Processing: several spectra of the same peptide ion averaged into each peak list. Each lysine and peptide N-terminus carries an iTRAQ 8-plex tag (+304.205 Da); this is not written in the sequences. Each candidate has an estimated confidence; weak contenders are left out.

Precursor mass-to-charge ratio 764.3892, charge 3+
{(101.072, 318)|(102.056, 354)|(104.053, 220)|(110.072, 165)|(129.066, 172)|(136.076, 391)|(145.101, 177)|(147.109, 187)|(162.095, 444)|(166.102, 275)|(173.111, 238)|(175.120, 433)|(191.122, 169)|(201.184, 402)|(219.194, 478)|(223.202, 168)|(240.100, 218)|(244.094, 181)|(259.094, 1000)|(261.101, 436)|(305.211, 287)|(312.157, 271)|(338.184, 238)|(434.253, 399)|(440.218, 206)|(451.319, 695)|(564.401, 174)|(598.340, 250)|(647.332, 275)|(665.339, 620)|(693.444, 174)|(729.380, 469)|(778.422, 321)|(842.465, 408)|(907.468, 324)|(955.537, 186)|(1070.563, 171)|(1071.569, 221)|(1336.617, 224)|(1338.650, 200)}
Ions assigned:
- b4, 665.34
- y5, 729.38
- y1, 175.12
- y6, 842.47
- b1, 434.25
- Imm-Y, 136.08
- Imm-E, 102.06
- b6, 907.47
- b5, 778.42
- Imm-Q, 101.07
- whole tag, 305.21
- b4-H2O, 647.33
- y4, 598.34
- y2, 338.18
- b10, 1336.62
- y8 M+1, 1071.57
- Imm-M, 104.05
- y7, 955.54
- y8, 1070.56
Top hit: ESGSIEQDADLIMFIYR, probability 0.99
Modified residues: only the fixed ones | Calculated mass: 2290.1458 Da | Cleavages seen: 11 of 16 | Protein: Replicative DNA helicase DnaB (dnaB, P0ACB0) | Species: Escherichia coli

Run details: The sample is from Escherichia coli. Dissociation method: HCD.